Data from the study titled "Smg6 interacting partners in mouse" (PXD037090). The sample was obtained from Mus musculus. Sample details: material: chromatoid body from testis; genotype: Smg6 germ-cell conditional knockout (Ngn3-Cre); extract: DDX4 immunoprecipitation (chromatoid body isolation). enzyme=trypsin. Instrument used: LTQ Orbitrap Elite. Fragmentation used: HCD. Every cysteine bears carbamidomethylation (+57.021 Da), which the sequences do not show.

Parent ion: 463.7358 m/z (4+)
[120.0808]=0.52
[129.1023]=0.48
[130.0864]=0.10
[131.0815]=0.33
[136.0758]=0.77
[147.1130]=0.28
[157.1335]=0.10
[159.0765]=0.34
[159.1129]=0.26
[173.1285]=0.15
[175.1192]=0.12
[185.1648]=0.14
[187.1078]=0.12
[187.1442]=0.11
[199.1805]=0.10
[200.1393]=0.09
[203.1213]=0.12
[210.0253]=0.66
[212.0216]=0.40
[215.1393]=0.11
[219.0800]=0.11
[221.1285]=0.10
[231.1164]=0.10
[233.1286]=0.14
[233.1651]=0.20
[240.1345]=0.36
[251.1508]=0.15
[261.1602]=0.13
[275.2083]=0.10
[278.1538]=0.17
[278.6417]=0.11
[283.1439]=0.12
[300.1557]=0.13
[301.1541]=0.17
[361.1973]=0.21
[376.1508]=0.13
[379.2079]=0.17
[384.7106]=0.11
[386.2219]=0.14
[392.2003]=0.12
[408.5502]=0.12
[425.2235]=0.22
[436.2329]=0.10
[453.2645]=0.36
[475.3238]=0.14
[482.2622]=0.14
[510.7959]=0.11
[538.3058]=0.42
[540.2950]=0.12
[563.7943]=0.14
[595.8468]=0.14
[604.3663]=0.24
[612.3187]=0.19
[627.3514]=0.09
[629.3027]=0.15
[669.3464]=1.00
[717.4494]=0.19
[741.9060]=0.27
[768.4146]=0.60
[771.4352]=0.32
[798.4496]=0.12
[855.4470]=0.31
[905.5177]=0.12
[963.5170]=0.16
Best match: YKSYSPYDMLESIKK 0.99
Modifications: none | Elemental formula: C85H130N18O26S | Share of listed intensity explained: 25% | Bonds covered: 8 of 14 | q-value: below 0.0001 | Measured neutral mass: 1850.914 Da
Peak identities: [(129.1023, "y1-H2O+"), (130.0864, "y1-NH3+"), (136.0758, "immonium Y"), (147.1130, "y1+"), (159.1129, "y4+++"), (275.2083, "y2+"), (376.1508, "internal PYD"), (408.5502, "y10+++"), (475.3238, "y4+"), (482.2622, "y8++"), (563.7943, "y9++"), (604.3663, "y5+"), (612.3187, "y10++"), (717.4494, "y6+"), (963.5170, "y8+")]
Further peaks fit a co-eluting peptide: ASVMLFMK/2 at m/z 463.75, with b2+ 159.0765, y2+ 278.1538, y3+ 425.2235, y4+ 538.3058, y5+ 669.3464, y6+ 768.4146, y7+ 855.4470